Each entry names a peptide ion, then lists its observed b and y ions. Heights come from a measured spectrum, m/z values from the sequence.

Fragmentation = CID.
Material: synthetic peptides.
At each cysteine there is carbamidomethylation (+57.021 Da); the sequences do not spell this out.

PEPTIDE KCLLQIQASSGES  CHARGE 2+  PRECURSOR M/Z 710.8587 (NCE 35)
235.092 2 y2+
289.133 1 b2+
292.114 3 y3+
379.146 6 y4+
402.217 5 b3+
466.178 15 y5+
478.273 1 b8++
515.301 19 b4+
521.789 2 b9++
537.215 20 y6+
565.305 4 b10++
593.816 5 b11++
643.360 28 b5+
658.337 100 b12++
665.274 38 y7+
756.444 46 b6+
778.358 25 y8+
884.502 36 b7+
906.416 15 y9+
955.539 32 b8+
1019.500 7 y10+
1042.571 25 b9+
1129.603 13 b10+
1132.584 1 y11+
1186.625 8 b11+
1292.615 1 y12+
1315.667 1 b12+

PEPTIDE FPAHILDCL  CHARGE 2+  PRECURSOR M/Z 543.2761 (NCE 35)
227.116 1 b4++
245.128 5 b2+
292.133 41 y2+
316.166 2 b3+
340.200 1 b6++
397.713 7 b7++
407.159 38 y3+
421.215 10 y7++
453.224 10 b4+
469.742 21 y8++
477.729 100 b8++
520.244 58 y4+
566.309 29 b5+
633.328 7 y5+
679.393 69 b6+
770.387 4 y6+
794.420 69 b7+
841.424 14 y7+
938.476 6 y8+
954.450 34 b8+

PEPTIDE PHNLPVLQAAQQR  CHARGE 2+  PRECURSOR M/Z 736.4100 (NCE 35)
235.119 23 b2+
303.178 2 y2+
349.162 14 b3+
351.188 1 y6++
386.229 1 b7++
407.730 1 y7++
431.236 5 y3+
450.259 1 b8++
457.264 1 y8++
462.246 26 b4+
502.273 6 y4+
505.791 3 y9++
521.296 1 b10++
559.299 2 b5+
562.333 1 y10++
573.310 9 y5+
585.325 2 b11++
619.354 1 y11++
649.354 1 b12++
658.367 6 b6+
687.884 20 y12++
701.369 13 y6+
771.451 5 b7+
814.453 9 y7+
899.510 5 b8+
913.521 3 y8+
970.547 5 b9+
1010.574 100 y9+
1041.584 3 b10+
1123.658 18 y10+
1169.643 2 b11+
1237.701 31 y11+
1297.701 4 b12+
1374.760 1 y12+

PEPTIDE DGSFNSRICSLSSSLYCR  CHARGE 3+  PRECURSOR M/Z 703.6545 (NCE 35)
260.088 3 b3+
306.152 1 y4++
335.150 12 y2+
349.668 1 y5++
382.670 2 b7++
393.184 6 y6++
436.700 2 y7++
439.212 4 b8++
493.242 3 y8++
498.213 100 y3+
519.227 9 b9++
521.199 4 b5+
536.758 5 y9++
562.743 11 b10++
608.231 10 b6+
611.297 47 y4+
616.774 4 y10++
619.285 33 b11++
662.801 55 b12++
673.316 10 y11++
698.329 31 y5+
749.833 14 b14++
751.366 3 y12++
764.332 8 b7+
785.361 39 y6+
794.882 6 y13++
806.375 37 b15++
851.904 18 y14++
872.393 65 y7+
877.416 11 b8+
887.907 12 b16++
925.438 17 y15++
967.922 9 b17++
968.954 10 y16++
985.477 6 y8+
997.465 2 y17++
1037.447 4 b9+
1072.509 9 y9+
1124.479 7 b10+
1232.540 3 y10+
1237.563 6 b11+
1324.595 1 b12+
1611.743 1 b15+

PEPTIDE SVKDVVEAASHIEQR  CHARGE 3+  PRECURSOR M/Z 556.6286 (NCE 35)
175.119 1 y1+
187.108 4 b2+
265.153 1 b5++
273.156 1 y4++
303.178 20 y2+
315.203 1 b3+
341.685 11 y5++
379.208 2 b7++
385.201 8 y6++
414.727 4 b8++
420.720 6 y7++
430.230 6 b4+
432.220 17 y3+
450.245 1 b9++
456.238 26 y8++
520.760 10 y9++
529.298 11 b5+
545.304 23 y4+
562.291 5 b11++
570.294 16 y10++
618.833 7 b12++
619.828 23 y11++
628.366 4 b6+
677.341 52 y12++
682.363 13 y5+
683.354 27 b13++
741.389 100 y13++
747.383 3 b14++
757.409 7 b7+
769.395 13 y6+
828.446 4 b8+
840.432 6 y7+
899.483 4 b9+
911.469 5 y8+
986.515 4 b10+
1040.512 2 y9+
1123.574 1 b11+
1139.580 1 y10+
1236.658 1 b12+
1238.649 1 y11+
1353.676 1 y12+
1365.701 1 b13+

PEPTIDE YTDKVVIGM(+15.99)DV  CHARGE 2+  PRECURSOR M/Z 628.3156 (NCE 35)
233.113 5 y2+
265.118 3 b2+
304.158 1 b5++
380.145 5 b3+
380.149 5 y3+
410.234 1 b7++
437.170 47 y4+
438.745 1 b8++
438.747 1 y8++
508.240 6 b4+
512.263 2 b9++
546.784 1 y10++
550.254 46 y5+
569.776 22 b10++
607.309 11 b5+
649.323 9 y6+
706.377 53 b6+
748.391 5 y7+
819.461 100 b7+
876.483 5 b8+
876.486 5 y8+
991.513 9 y9+
1023.518 10 b9+
1092.561 1 y10+
1138.545 2 b10+

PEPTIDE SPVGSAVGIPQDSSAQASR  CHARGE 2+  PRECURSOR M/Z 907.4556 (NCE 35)
262.151 1 y2+
284.160 1 b3+
333.188 1 y3+
341.182 1 b4+
428.214 1 b5+
461.247 1 y4+
499.251 2 b6+
523.747 1 y10++
532.284 1 y5+
580.289 5 y11++
598.320 7 b7+
619.316 2 y6+
655.341 4 b8+
658.334 1 y13++
706.348 5 y7+
737.368 1 y15++
765.879 1 y16++
768.425 34 b9+
815.413 1 y17++
821.375 1 y8+
863.940 1 y18++
865.478 1 b10+
949.433 1 y9+
993.536 1 b11+
1046.486 100 y10+
1108.563 2 b12+
1159.570 5 y11+
1195.595 1 b13+
1216.592 26 y12+
1282.627 1 b14+
1315.660 6 y13+
1353.664 1 b15+
1386.697 2 y14+
1473.729 1 y15+
1481.723 1 b16+
1530.751 1 y16+
1552.760 1 b17+
1629.819 1 y17+
1639.792 1 b18+

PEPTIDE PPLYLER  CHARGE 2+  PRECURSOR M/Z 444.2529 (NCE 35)
175.119 7 y1+
195.113 2 b2+
290.658 1 y4++
304.162 2 y2+
308.197 4 b3+
347.200 1 y5++
395.727 100 y6++
417.246 8 y3+
471.260 3 b4+
580.309 30 y4+
584.344 2 b5+
693.393 23 y5+
713.387 11 b6+
790.446 58 y6+

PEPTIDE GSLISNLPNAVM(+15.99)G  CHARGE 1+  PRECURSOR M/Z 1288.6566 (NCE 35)
371.229 1 b4+
393.180 1 y4+
458.261 1 b5+
507.223 1 y5+
572.304 1 b6+
604.276 100 y6+
685.388 5 b7+
717.360 15 y7+
782.441 1 b8+
831.403 6 y8+
896.484 2 b9+
918.435 20 y9+
967.521 15 b10+
1031.519 20 y10+
1066.589 40 b11+
1144.603 4 y11+
1213.625 22 b12+
1231.635 1 y12+

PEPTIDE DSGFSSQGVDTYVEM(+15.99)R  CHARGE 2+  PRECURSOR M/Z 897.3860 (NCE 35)
260.088 1 b3+
322.154 7 y2+
407.156 6 b4+
451.197 32 y3+
494.188 7 b5+
514.740 1 y8++
543.250 1 y9++
550.265 32 y4+
581.220 5 b6+
607.280 1 y10++
650.796 3 y11++
694.312 8 y12++
709.279 19 b7+
713.329 27 y5+
766.300 9 b8+
767.846 8 y13++
796.357 20 y14++
814.376 33 y6+
839.872 5 y15++
865.369 58 b9+
929.403 100 y7+
980.396 15 b10+
1028.472 18 y8+
1081.443 13 b11+
1085.493 93 y9+
1213.552 20 y10+
1244.507 16 b12+
1300.584 29 y11+
1343.575 28 b13+
1387.616 31 y12+
1472.618 6 b14+
1534.684 1 y13+
1591.706 1 y14+
1619.653 4 b15+

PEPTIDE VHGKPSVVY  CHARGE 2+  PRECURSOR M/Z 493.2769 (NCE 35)
182.081 15 y1+
237.135 50 b2+
260.156 1 b5++
281.150 12 y2+
294.156 3 b3+
303.672 1 b6++
346.703 1 y6++
353.206 9 b7++
375.213 1 y7++
380.218 21 y3+
402.740 100 b8++
422.251 5 b4+
443.743 76 y8++
467.250 1 y4+
519.304 1 b5+
564.303 7 y5+
606.336 3 b6+
692.398 2 y6+
705.404 25 b7+
749.419 86 y7+
804.473 21 b8+
886.478 1 y8+

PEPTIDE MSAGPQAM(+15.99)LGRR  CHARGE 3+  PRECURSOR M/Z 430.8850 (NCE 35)
166.114 1 y2++
175.119 1 y1+
194.624 1 y3++
219.080 10 b2+
251.166 1 y4++
290.117 1 b3+
331.220 1 y2+
347.138 3 b4+
360.203 1 y6++
388.242 2 y3+
472.758 8 y8++
501.269 17 y9++
501.326 17 y4+
536.788 78 y10++
558.768 1 b11++
572.250 2 b6+
580.304 100 y11++
643.287 1 b7+
648.361 1 y5+
790.322 1 b8+

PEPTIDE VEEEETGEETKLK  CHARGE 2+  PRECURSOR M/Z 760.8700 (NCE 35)
229.118 9 b2+
260.197 7 y2+
358.161 10 b3+
374.216 1 y6++
388.292 13 y3+
402.727 1 y7++
453.251 7 y8++
487.203 7 b4+
489.340 22 y4+
517.772 6 y9++
582.293 14 y10++
616.246 7 b5+
618.382 23 y5+
631.275 1 b11++
646.814 100 y11++
687.817 2 b12++
711.336 30 y12++
717.294 8 b6+
747.425 7 y6+
774.315 2 b7+
804.446 76 y7+
903.358 7 b8+
905.494 95 y8+
1032.400 8 b9+
1034.536 52 y9+
1133.448 5 b10+
1163.579 33 y10+
1261.543 8 b11+
1292.622 37 y11+
1374.627 21 b12+
1421.664 1 y12+